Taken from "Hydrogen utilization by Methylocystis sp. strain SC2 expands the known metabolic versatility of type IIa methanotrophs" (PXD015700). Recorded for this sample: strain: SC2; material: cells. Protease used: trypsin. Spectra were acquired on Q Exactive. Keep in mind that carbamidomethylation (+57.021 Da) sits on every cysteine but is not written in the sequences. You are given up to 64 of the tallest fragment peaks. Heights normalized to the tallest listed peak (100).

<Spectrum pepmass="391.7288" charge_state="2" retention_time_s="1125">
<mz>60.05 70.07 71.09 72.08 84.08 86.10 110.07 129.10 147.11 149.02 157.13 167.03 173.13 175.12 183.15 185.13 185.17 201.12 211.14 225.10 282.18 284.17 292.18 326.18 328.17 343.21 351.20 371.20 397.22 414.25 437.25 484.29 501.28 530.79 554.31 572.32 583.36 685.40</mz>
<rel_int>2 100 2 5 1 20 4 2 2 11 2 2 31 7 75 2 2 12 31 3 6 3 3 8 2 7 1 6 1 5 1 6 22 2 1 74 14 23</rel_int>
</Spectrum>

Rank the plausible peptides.
PLASAPAR
Assignment confidence: 99%
Alternatives: none close

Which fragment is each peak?
175.12 → y1
343.21 → y3
414.25 → y4
501.28 → y5
572.32 → y6
685.40 → y7
211.14 → b2
282.18 → b3
326.18 → y3-NH3
397.22 → y4-NH3
554.31 → y6-H2O
351.20 → b4-H2O
183.15 → a2
157.13 → int LA-CO
185.13 → int LA
60.05 → S immonium
70.07 → P immonium
86.10 → L/I immonium

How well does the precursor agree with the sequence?
The deviation from the calculated m/z of 391.7296 is -2.0 ppm.

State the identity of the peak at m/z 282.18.
m/z: 282.18 | Ion: b3 | Description: the first 3 residues (PLA), charge 1+

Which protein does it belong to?
Serine hydrolase (F7D13_00315, A0ABX6ECN0, Methylocystis rosea), residues 417 to 424.